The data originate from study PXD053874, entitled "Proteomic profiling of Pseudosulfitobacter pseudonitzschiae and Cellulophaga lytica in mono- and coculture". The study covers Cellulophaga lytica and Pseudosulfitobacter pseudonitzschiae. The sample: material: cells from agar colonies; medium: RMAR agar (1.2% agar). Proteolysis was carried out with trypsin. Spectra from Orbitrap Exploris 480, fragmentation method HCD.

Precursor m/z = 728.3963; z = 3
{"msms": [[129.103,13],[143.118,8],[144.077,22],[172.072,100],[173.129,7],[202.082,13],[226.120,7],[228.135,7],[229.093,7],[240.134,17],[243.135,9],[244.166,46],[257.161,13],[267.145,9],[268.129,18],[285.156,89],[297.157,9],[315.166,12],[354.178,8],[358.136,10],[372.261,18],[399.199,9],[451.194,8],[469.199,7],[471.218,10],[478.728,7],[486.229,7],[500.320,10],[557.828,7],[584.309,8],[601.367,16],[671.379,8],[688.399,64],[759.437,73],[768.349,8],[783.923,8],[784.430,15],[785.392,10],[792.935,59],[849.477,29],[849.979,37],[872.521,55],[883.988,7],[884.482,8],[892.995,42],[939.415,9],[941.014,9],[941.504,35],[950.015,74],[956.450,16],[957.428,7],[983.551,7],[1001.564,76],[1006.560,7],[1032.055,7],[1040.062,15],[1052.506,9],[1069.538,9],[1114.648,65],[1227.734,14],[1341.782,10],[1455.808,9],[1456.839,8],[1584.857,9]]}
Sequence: NGLNSIENNLLELASTQKPK
Est. probability: 99%
Next best: nothing close
PTMs: none | Error: +3.5 ppm | Backbone bonds with an ion: 17 of 19 | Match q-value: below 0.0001 | Taxon: Cellulophaga lytica | Neutral mass: 2182.167 Da
Marked peaks: 129.103: y1-H2O, 144.077: a2, 172.072: b2, 202.082: internal NS, 228.135: internal LN, 229.093: internal NN, 243.135: internal IE, 244.166: y2, 257.161: a3, 267.145: b3-H2O, 268.129: b3-NH3, 285.156: b3, 297.157: internal LNS-H2O, 315.166: internal LNS, 358.136: internal ENN, 372.261: y3, 399.199: b4, 471.218: internal IENN, 486.229: b5, 500.320: y4, 557.828: y10 2+, 601.367: y5, 688.399: y6, 759.437: y7, 783.923: y14-H2O 2+, 784.430: y14-H2O 2+ 13C, 792.935: y14 2+, 849.477: y15 2+, 849.979: y15 2+ 13C, 872.521: y8, 883.988: y16-H2O 2+, 884.482: y16-NH3 2+, 892.995: y16 2+, 939.415: b9-NH3, 941.014: y17-H2O 2+, 941.504: y17-NH3 2+, 950.015: y17 2+, 956.450: b9, 983.551: y9-H2O, 1001.564: y9, 1006.560: y18 2+, 1052.506: b10-NH3, 1069.538: b10, 1114.648: y10, 1227.734: y11, 1341.782: y12, 1455.808: y13, 1584.857: y14